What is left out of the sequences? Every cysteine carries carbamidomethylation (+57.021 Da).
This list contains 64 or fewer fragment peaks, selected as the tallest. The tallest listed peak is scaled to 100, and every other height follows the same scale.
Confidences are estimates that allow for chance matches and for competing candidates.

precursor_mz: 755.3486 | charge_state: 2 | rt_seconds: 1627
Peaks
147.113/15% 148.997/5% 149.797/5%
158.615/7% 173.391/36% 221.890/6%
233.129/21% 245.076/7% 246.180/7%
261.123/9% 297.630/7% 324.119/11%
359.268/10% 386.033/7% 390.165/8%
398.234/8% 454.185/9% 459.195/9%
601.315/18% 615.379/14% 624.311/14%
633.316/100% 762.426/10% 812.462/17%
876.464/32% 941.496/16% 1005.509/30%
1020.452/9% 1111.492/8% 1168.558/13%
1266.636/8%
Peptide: EDPYENM(+15.99)GAQLVK
Assignment confidence: 0.99
Modifications: oxidation on M7; Chemical formula: C64H100N16O24S; Bonds covered: 9 of 12
Peak identities: 147.11 y1, 246.18 y2, 359.27 y3, 615.38 y6, 762.43 y7, 876.46 y8, 1005.51 y9, 1168.56 y10, 633.32 y11++, 245.08 b2, 812.46 y8-CH4SO, 601.32 y11-CH4SO++, 624.31 y11-H2O++, 324.12 b3-H2O, 233.13 int. PY-CO, 261.12 int. PY, 390.17 int. PYE

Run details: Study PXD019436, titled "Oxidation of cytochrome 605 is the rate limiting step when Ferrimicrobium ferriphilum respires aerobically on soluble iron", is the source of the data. Biological source: Ferrimicrobium acidiphilum DSM 19497. Recorded for this sample: run type: fraction series; strain: DSM 19497; material: cells; fraction: basic reverse phase fraction 03. Proteins were cut into peptides with trypsin. Spectra were recorded on Orbitrap Fusion using HCD fragmentation.